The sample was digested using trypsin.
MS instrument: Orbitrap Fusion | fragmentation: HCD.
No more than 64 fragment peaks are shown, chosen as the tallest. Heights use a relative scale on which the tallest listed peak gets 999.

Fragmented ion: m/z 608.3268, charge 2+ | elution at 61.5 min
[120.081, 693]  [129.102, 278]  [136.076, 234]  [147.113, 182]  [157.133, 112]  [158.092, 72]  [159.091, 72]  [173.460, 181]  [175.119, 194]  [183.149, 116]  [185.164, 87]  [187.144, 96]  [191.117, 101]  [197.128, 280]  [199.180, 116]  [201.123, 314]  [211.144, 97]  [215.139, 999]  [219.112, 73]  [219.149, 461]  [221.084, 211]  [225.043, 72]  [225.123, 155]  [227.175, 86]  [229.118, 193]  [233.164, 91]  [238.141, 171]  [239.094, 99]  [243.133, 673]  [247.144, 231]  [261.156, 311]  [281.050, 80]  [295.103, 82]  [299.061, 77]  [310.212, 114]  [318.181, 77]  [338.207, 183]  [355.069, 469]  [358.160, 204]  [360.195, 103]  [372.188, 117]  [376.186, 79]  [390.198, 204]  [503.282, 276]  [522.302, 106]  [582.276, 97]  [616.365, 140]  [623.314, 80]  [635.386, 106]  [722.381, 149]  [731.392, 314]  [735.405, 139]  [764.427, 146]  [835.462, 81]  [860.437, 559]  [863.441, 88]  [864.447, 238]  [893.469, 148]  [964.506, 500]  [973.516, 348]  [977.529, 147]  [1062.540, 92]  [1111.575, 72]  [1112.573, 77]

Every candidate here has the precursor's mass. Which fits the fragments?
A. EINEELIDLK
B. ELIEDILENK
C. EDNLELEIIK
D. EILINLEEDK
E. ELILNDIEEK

Select B (ELIEDILENK). Counting the matched b and y ions gives 3 for A, 9 for B, 1 for C, 4 for D and 4 for E.

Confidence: 99%
Fragment ions:
  147.113 y1
  261.156 y2
  390.198 y3
  503.282 y4
  616.365 y5
  731.392 y6
  860.437 y7
  973.516 y8
  243.133 b2
  129.102 y1-H2O
  372.188 y3-H2O
  225.123 b2-H2O
  338.207 b3-H2O
  582.276 b5-H2O
  215.139 a2
  358.160 internal IED